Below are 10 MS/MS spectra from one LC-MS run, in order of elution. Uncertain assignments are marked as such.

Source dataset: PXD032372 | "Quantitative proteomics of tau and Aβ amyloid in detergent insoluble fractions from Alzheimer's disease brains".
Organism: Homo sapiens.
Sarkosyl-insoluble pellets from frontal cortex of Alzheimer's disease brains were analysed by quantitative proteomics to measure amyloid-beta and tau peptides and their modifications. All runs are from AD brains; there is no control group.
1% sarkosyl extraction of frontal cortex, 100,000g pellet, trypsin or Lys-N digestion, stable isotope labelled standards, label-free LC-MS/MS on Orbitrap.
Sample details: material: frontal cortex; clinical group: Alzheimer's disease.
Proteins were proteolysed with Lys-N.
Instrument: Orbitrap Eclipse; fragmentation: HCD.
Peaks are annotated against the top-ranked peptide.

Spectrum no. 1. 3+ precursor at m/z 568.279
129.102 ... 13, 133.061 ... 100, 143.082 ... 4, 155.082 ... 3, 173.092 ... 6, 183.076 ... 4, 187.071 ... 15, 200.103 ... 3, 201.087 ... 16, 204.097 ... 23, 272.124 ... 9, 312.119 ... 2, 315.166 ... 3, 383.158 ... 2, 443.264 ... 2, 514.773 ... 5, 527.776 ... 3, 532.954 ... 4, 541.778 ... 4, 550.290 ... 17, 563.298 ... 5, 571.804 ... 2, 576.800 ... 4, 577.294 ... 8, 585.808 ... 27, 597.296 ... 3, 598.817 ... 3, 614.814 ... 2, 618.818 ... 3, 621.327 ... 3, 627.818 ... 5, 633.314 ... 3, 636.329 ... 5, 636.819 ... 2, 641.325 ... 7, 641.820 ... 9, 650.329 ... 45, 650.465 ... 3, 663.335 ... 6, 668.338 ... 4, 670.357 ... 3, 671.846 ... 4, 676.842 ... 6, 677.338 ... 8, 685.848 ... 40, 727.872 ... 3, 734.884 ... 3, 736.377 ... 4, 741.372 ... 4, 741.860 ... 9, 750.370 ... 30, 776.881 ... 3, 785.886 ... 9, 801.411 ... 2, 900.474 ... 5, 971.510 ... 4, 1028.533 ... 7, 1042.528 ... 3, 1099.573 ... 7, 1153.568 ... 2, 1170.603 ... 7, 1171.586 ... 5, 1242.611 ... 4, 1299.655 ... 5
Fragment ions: y1 133.061 | AA internal 143.082 | AE-CO internal 173.092 | AE-H2O internal 183.076 | y2-NH3 187.071 | QA internal 200.103 | AE internal 201.087 | y2 204.097 | AAE internal 272.124 | b3 315.166 | b4 443.264 | b9^2+ 514.773 | b10-NH3^2+ 541.778 | b10^2+ 550.290 | b11-H2O^2+ 576.800 | b11-NH3^2+ 577.294 | b11^2+ 585.808 | b12-H2O^2+ 641.325 | b12-NH3^2+ 641.820 | b12^2+ 650.329 | b13-H2O^2+ 676.842 | b13-NH3^2+ 677.338 | b13^2+ 685.848 | b14-NH3^2+ 741.860 | b14^2+ 750.370 | b15-H2O^2+ 776.881 | b15^2+ 785.886 | b7 801.411 | b8 900.474 | b9 1028.533 | b10 1099.573 | b11 1170.603 | b12 1299.655
Candidate peptides:
1. KGEKKDDVQAAEAEAN (secure, 99%)
Monoisotopic mass: 1701.8170 Da
Share of listed intensity explained: 80%
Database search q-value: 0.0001
Protein match: Neuromodulin (GAP43, P17677)
Residues whose order the peaks leave open: K1-E3, K5-D7

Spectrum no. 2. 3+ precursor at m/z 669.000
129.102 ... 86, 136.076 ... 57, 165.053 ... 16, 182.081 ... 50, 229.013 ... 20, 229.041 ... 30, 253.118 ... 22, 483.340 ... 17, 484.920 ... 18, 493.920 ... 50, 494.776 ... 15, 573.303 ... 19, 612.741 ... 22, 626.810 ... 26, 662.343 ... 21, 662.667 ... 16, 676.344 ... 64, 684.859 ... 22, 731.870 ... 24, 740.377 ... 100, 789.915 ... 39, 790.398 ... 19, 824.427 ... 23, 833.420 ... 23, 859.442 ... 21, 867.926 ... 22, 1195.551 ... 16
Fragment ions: imm Y 136.076 | y1 182.081 | y2 253.118 | b10^2+ 626.810 | b11^2+ 676.344 | b12-NH3^2+ 731.870 | b12^2+ 740.377 | b13^2+ 789.915 | b14-H2O^2+ 824.427 | b14^2+ 833.420 | b15-H2O^2+ 867.926
Candidate peptides:
1. KQNLSRSWHDVQVSSAY (probable, 90%)
Monoisotopic mass: 2003.9813 Da
Share of listed intensity explained: 53%
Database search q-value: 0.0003
Protein match: Tumor protein D54 (TPD52L2, O43399)
Residues whose order the peaks leave open: K1-D10

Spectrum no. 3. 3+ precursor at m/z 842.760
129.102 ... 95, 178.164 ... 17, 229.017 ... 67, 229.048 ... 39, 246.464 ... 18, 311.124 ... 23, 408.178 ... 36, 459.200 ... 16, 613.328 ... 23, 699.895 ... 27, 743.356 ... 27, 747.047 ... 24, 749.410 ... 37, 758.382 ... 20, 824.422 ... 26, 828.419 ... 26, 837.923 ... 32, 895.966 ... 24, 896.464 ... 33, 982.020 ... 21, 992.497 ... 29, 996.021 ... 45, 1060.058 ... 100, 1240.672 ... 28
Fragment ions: y2 311.124 | y3 408.178 | b16^2+ 895.966 | b16^2+ iso1 896.464 | b18^2+ 996.021 | b19^2+ 1060.058
Candidate peptides:
1. KGPSVDWGKIQRPPEDSIQPYE (uncertain, 60%)

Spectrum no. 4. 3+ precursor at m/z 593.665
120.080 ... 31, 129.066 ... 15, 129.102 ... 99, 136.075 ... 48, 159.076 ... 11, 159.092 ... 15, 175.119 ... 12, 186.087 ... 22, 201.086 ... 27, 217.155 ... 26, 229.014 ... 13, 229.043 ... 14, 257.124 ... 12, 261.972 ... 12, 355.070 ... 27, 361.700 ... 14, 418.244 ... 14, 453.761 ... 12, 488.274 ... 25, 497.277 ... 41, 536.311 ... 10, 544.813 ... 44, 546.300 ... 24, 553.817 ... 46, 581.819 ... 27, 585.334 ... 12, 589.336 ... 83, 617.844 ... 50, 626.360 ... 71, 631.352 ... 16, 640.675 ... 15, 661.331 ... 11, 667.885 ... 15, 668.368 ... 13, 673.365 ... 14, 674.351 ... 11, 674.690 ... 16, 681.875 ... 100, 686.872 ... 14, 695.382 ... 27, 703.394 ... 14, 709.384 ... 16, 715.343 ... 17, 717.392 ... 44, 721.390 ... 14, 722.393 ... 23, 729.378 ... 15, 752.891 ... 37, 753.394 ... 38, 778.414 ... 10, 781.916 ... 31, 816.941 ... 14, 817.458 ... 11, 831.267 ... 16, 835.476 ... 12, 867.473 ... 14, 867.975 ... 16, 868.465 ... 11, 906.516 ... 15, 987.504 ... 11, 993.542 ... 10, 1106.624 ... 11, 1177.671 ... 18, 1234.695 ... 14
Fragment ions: AG internal 129.066 | AS internal 159.076 | GQ internal 186.087 | AE internal 201.086 | y2 217.155 | AGQ internal 257.124 | b7^2+ 361.700 | b8^2+ 418.244 | b9^2+ 453.761 | b10-H2O^2+ 488.274 | b10^2+ 497.277 | b11-H2O^2+ 544.813 | b11^2+ 553.817 | b6 585.334 | b12^2+ 589.336 | b13^2+ 617.844 | b14-NH3^2+ 673.365 | b14^2+ 681.875 | b15^2+ 717.392 | b7 722.393 | b16^2+ 781.916 | y17-H2O^2+ 816.941 | b8-H2O 817.458 | b8 835.476 | b9 906.516 | b10 993.542 | b11 1106.624 | b12 1177.671 | b13 1234.695
Candidate peptides:
1. KGNTALHIASLAGQAEVV (secure, 99%)
Monoisotopic mass: 1777.9686 Da
Share of listed intensity explained: 50%
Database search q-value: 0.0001
Residues whose order the peaks leave open: K1-L6

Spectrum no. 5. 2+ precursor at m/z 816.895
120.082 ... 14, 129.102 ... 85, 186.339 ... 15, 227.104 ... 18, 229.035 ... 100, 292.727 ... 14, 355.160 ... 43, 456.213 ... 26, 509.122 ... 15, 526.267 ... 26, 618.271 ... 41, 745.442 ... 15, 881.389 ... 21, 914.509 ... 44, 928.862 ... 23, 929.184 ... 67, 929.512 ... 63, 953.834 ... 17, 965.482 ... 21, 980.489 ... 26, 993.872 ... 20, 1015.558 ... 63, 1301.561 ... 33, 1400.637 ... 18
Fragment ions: imm F 120.082 | b4 526.267 | b7 881.389 | b8 980.489 | b11 1301.561 | b12 1400.637
Candidate peptides:
1. KSFYPEEVSSM[Oxidation]VLT (probable, 90%)
Monoisotopic mass: 1631.7753 Da
Share of listed intensity explained: 17%
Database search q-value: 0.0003
Protein match: Heat shock cognate 71 kDa protein (HSPA8, P11142)
Residues whose order the peaks leave open: K1-Y4, P5-E7, S9-M11, L13-T14

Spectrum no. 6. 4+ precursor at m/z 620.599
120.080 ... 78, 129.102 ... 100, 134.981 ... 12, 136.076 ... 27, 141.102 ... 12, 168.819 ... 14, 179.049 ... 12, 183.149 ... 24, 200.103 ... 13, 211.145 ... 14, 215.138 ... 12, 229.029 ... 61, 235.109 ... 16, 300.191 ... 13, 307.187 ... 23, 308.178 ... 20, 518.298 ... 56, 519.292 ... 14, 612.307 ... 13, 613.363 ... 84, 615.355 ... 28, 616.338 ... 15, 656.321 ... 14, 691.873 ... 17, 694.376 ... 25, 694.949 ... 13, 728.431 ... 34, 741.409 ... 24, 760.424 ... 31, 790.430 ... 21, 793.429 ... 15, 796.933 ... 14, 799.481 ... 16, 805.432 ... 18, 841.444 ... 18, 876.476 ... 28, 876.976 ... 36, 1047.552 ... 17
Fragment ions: imm F 120.080 | y1-H2O 129.102 | PI-CO internal 183.149 | AQ internal 200.103 | PI internal 211.145 | y6^2+ 307.187 | b5^2+ 308.178 | b4 518.298 | y6 613.363 | b5 615.355 | p-NH3^4+ 616.338 | y12^2+ 691.873 | b6 728.431 | y13^2+ 741.409 | y7 760.424 | y14-NH3^2+ 796.933 | b7 799.481 | y14^2+ 805.432 | y16^2+ 876.476 | y16^2+ iso1 876.976
Candidate peptides:
1. KELFPIAAQVDKEHLFPAAQVK (probable, 90%)
Monoisotopic mass: 2478.3635 Da
Share of listed intensity explained: 67%
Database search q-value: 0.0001
Protein match: Short-chain specific acyl-CoA dehydrogenase, mitochondrial (ACADS, P16219)
Residues whose order the peaks leave open: K1-F4, D11-L15, P17-K22

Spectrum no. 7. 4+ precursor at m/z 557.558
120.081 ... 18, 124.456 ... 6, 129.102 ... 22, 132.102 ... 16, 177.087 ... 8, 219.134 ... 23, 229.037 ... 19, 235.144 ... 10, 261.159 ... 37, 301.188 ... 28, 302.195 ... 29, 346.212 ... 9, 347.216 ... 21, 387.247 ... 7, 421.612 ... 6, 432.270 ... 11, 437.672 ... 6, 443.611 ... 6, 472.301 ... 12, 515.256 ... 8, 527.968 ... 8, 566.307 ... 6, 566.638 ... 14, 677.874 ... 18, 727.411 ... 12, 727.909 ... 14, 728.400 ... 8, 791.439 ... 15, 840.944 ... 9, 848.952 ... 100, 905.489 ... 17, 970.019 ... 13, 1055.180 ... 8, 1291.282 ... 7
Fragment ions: y1 132.102 | y2 219.134 | b4 515.256 | b14^3+ 566.307 | b11^2+ 677.874 | b12^2+ 727.411 | b12^2+ iso1 727.909 | b13^2+ 791.439 | b14^2+ 848.952 | b15^2+ 905.489
Candidate peptides:
1. KRDDVTLLRQEVQDLQASL (probable, 90%)
Monoisotopic mass: 2226.1968 Da
Share of listed intensity explained: 41%
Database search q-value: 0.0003
Protein match: Early endosome antigen 1 (EEA1, Q15075)
Residues whose order the peaks leave open: K1-D4, V5-E11, Q16-A17

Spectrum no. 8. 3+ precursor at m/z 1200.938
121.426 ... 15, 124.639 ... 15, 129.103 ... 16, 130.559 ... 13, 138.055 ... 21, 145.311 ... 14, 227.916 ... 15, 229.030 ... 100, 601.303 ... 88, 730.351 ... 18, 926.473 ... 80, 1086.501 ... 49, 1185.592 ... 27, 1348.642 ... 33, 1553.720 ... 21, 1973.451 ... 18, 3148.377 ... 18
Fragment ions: y5 601.303 | y6 730.351 | y8 926.473 | y9 1086.501 | y11 1348.642
Candidate peptides:
1. KLSSIKSQTIYEIIDNSQGFYVC[Carbamidomethyl]PVEPQNRS (uncertain, 60%)

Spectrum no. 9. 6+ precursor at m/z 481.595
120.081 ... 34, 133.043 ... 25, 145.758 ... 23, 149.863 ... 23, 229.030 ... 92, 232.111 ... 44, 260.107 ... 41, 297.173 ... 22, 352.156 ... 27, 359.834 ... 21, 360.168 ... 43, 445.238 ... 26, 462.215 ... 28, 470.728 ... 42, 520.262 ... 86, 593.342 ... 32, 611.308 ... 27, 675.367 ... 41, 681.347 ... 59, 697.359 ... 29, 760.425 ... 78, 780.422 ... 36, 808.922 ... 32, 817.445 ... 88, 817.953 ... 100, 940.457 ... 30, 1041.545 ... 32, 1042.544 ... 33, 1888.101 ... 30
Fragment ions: imm F 120.081 | imm C(cam) 133.043 | VC[Carbamidomethyl]-CO internal 232.111 | VC[Carbamidomethyl] internal 260.107 | b5^2+ 297.173 | y3 360.168 | y8^2+ 470.728 | y9^2+ 520.262 | b5 593.342 | b11^2+ 675.367 | y6 681.347 | b13^2+ 760.425 | y7 780.422 | b14^2+ 817.445 | b14^2+ iso1 817.953 | y8 940.457
Candidate peptides:
1. KLHVDPENFRLLGNVLVC[Carbamidomethyl]VLAHHFG (probable, 90%)
Monoisotopic mass: 2883.5330 Da
Share of listed intensity explained: 65%
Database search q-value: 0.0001
Protein match: Hemoglobin subunit beta (HBB, P68871)
Residues whose order the peaks leave open: K1-D5, P6-L11, L12-G13, V15-L16, L20-H22, H23-G25

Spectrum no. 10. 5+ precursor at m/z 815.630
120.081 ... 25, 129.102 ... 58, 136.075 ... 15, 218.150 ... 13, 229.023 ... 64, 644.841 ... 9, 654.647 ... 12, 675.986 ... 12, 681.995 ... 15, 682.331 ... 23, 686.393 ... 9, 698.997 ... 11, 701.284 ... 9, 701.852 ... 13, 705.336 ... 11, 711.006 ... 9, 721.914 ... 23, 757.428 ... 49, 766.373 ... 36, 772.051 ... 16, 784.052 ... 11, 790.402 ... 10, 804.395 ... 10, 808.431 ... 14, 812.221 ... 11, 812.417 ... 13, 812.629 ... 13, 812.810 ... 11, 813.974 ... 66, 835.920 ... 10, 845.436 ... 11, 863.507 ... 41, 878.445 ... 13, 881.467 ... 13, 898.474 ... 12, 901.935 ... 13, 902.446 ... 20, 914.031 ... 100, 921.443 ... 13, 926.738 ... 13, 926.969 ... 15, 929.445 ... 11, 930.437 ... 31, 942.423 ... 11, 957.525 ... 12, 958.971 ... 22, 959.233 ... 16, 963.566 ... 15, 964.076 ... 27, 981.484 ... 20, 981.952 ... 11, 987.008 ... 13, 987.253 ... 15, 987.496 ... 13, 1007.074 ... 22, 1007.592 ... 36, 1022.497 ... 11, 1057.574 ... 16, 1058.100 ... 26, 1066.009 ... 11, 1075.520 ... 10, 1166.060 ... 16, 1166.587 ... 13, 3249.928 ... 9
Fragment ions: y1-H2O 129.102 | y2 218.150 | y12^2+ 686.393 | b12^2+ 701.852 | y13^2+ 721.914 | y14^2+ 757.428 | b13^2+ 766.373 | p-NH3^5+ 812.221 | p-NH3^5+ iso1 812.417 | y15^2+ 813.974 | y16^2+ 863.507 | b16^2+ 901.935 | y17^2+ 914.031 | b17-H2O^2+ 921.443 | b17^2+ 930.437 | y18^2+ 963.566 | y18^2+ iso1 964.076 | y19^2+ 1007.074 | b20-H2O^2+ 1066.009 | b22-H2O^2+ 1166.060
Candidate peptides:
1. KVLVDM[Oxidation]SRVQDDEVGDGTTSVTVLAAELLREAESLIAK (probable, 90%)
Monoisotopic mass: 4073.1202 Da
Share of listed intensity explained: 46%
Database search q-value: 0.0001
Protein match: T-complex protein 1 subunit beta (CCT2, P78371)
Residues whose order the peaks leave open: K1-D12, V14-D16, E27-I36, A37-K38